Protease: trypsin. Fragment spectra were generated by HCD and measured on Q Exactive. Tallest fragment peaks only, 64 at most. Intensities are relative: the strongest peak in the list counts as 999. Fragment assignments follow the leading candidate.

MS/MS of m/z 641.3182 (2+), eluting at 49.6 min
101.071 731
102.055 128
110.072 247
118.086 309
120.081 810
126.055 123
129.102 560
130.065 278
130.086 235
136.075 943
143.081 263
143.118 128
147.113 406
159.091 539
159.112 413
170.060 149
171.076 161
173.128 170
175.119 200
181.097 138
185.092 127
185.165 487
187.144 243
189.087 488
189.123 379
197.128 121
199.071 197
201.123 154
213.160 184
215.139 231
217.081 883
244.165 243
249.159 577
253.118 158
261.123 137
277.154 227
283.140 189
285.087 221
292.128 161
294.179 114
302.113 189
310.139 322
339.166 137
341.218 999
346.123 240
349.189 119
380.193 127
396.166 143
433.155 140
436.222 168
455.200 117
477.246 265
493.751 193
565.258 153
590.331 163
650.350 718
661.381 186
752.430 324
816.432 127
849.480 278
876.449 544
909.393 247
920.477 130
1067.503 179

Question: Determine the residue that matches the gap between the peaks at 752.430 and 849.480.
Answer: With a residue mass of 97.053, proline (P) matches the gap of 97.050.

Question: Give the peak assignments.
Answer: 118.09 -> y1 +V, 189.12 -> y2 +A, 752.43 -> y8, 849.48 -> y9 +P, 217.08 -> b2 +SE, 346.12 -> b3 +E, 433.16 -> b4 +S, 909.39 -> b9, 199.07 -> b2-H2O, 189.09 -> a2, 101.07 -> imm(Q), 102.06 -> imm(E)

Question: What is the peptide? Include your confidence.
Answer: SEESPPPGQLAAV
Probability: 0.99

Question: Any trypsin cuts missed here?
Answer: No.